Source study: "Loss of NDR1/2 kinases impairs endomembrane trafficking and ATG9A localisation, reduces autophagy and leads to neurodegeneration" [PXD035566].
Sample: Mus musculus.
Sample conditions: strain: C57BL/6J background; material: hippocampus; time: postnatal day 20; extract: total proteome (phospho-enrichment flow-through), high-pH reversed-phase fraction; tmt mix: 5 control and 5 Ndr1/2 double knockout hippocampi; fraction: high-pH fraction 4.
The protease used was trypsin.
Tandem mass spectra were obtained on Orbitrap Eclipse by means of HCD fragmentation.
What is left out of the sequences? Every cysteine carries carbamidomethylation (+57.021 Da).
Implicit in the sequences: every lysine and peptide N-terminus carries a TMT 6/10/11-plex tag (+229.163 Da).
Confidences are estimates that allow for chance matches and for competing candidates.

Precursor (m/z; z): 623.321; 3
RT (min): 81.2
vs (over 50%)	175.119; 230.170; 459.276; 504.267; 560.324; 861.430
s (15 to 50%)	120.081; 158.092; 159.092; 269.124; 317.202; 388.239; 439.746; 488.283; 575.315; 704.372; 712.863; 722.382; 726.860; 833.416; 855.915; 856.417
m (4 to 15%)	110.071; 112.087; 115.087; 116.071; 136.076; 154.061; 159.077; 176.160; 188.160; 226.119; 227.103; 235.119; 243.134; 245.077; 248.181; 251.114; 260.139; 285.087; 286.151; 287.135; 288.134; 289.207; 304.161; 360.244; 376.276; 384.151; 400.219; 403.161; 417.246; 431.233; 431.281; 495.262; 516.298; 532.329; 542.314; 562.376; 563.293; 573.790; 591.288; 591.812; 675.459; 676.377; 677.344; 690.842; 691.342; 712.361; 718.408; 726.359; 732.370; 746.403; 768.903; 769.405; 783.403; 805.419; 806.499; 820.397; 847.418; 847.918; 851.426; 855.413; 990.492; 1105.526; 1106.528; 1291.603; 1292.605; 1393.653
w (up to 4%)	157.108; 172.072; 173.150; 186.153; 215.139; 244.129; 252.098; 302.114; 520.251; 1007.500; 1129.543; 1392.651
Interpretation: SAATWDERFSALER
How sure: confident, 99%
Modifications: only the fixed ones; Monoisotopic mass: 1866.9427 Da; Matched intensity: 72%; Bonds covered: 13 of 13; Protein match: Spectrin beta chain, non-erythrocytic 1 (Sptbn1, Q62261); Protein positions: 2065-2078
Ions assigned: 175.119 [y(1)+]; 504.267 [y(8)++]; 861.430 [b(6)+]; 230.170 [whole tag]; 459.276 [b(3)+]; 560.324 [b(4)+]; 159.092 [Imm-W]; 722.382 [y(6)+]; 388.239 [b(2)+]; 575.315 [y(5)+]; 317.202 [b(1)+]; 439.746 [y(7)++]; 120.081 [Imm-F]; 158.092 [y(1)-NH3+]; 726.860 [b(11)++ isotope]; 488.283 [y(4)+]; 704.372 [y(6)-H2O+]; 1106.528 [y(9)-NH3+ isotope]; 360.244 [a(2)+]; 542.314 [b(4)-H2O+]; 431.281 [a(3)+]; 1105.526 [y(9)-NH3+]; 495.262 [y(8)-H2O++]; 287.135 [y(2)-NH3+]; 726.359 [b(11)++]; 532.329 [a(4)+]; 288.134 [TW internal]; 691.342 [b(10)++ isotope]; 289.207 [a(1)+]; 417.246 [y(3)+]; 847.918 [b(13)++ isotope]; 746.403 [b(5)+]; 112.087 [Imm-R-NH3]; 304.161 [y(2)+]; 286.151 [y(2)-H2O+]; 1292.605 [y(10)-NH3+ isotope]; 690.842 [b(10)++]; 226.119 [AAT-H2O internal]; 159.077 [SA internal]; 431.233 [y(7)-NH3++]; 243.134 [LE internal]; 718.408 [a(5)+]; 847.418 [b(13)++]; 573.790 [b(8)++]; 400.219 [y(3)-NH3+]; 1291.603 [y(10)-NH3+]; 260.139 [TW-CO internal]; 245.077 [DE internal]; 403.161 [TWD internal]; 215.139 [LE-CO internal]; 244.129 [AAT internal]; 157.108 [y(1)-H2O+]; 1129.543 [b(8)-NH3+]; 520.251 [ERFS internal]; 302.114 [WD internal]; 1392.651 [y(11)-NH3+]